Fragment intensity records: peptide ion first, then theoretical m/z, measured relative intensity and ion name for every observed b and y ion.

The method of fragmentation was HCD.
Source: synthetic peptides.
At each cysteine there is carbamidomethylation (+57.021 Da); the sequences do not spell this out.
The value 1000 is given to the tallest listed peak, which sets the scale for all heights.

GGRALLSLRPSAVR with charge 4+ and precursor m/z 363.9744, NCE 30
ion 175.119: 140 "y(1)" / ion 228.140: 20 "b(5)^2" / ion 265.158: 20 "y(5)^2" / ion 271.151: 80 "b(3)" / ion 274.187: 10 "y(2)" / ion 342.188: 110 "b(4)" / ion 343.209: 50 "y(6)^2" / ion 345.224: 10 "y(3)" / ion 399.751: 130 "y(7)^2" / ion 432.257: 20 "y(4)" /
ion 443.267: 1000 "y(8)^2" / ion 455.272: 300 "b(5)" / ion 465.956: 20 "y(13)^3" / ion 499.809: 250 "y(9)^2" / ion 529.309: 210 "y(5)" / ion 568.357: 30 "b(6)"

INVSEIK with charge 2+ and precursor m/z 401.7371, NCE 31
ion 147.113: 850 "y(1)" / ion 228.134: 410 "b(2)" / ion 260.197: 920 "y(2)" / ion 389.239: 100 "y(3)" / ion 476.271: 610 "y(4)" / ion 543.277: 150 "b(5)" / ion 575.340: 510 "y(5)" / ion 689.383: 1000 "y(6)"

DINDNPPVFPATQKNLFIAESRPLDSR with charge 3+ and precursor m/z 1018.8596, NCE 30
ion 175.119: 29 "y(1)" / ion 229.118: 147 "b(2)" / ion 262.151: 1000 "y(2)" / ion 343.161: 88 "b(3)" / ion 415.728: 44 "y(7)^2" / ion 458.188: 118 "b(4)" / ion 515.767: 29 "y(9)^2" / ion 572.231: 132 "b(5)" / ion 587.315: 44 "y(5)" / ion 669.284: 44 "b(6)" /
ion 759.407: 29 "y(13)^2" / ion 823.455: 44 "y(14)^2" / ion 830.448: 44 "y(7)" / ion 865.405: 29 "b(8)" / ion 938.008: 29 "y(16)^2" / ion 973.526: 29 "y(17)^2" / ion 1012.473: 29 "b(9)" / ion 1022.053: 632 "y(18)^2" / ion 1095.587: 309 "y(19)^2" / ion 1145.121: 44 "y(20)^2" /
ion 1193.647: 559 "y(21)^2" / ion 1234.632: 44 "b(22)^2" / ion 1242.174: 632 "y(22)^2" / ion 1290.680: 29 "y(11)" / ion 1299.195: 88 "y(23)^2" / ion 1356.709: 29 "y(24)^2" / ion 1397.214: 44 "b(25)^2" / ion 1413.730: 15 "y(25)^2"

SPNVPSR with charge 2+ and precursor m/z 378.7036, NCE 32
ion 175.119: 170 "y(1)" / ion 185.092: 210 "b(2)" / ion 262.151: 60 "y(2)" / ion 299.135: 100 "b(3)" / ion 335.188: 100 "y(6)^2" / ion 359.204: 1000 "y(3)" / ion 458.272: 380 "y(4)" / ion 572.315: 820 "y(5)" / ion 669.368: 50 "y(6)"

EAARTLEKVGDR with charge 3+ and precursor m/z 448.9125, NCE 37
ion 175.119: 640 "y(1)" / ion 201.087: 70 "b(2)" / ion 272.124: 20 "b(3)" / ion 287.669: 40 "y(5)^2" / ion 290.146: 20 "y(2)" / ion 347.167: 750 "y(3)" / ion 386.203: 10 "b(7)^2" / ion 428.225: 110 "b(4)" / ion 446.236: 1000 "y(4)" / ion 499.785: 30 "b(9)^2" /
ion 528.296: 20 "b(10)^2" / ion 529.273: 100 "b(5)" / ion 537.307: 20 "y(9)^2" / ion 572.825: 180 "y(10)^2" / ion 574.331: 300 "y(5)" / ion 608.344: 230 "y(11)^2" / ion 642.357: 140 "b(6)" / ion 703.373: 140 "y(6)" / ion 771.400: 200 "b(7)" / ion 816.457: 30 "y(7)" /
ion 899.495: 100 "b(8)" / ion 917.505: 40 "y(8)"

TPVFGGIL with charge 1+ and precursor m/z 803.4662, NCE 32
ion 199.108: 430 "b(2)" / ion 298.176: 1000 "b(3)" / ion 445.245: 400 "b(4)" / ion 506.297: 260 "y(5)" / ion 559.287: 750 "b(6)" / ion 672.372: 310 "b(7)" / ion 702.419: 200 "y(7)"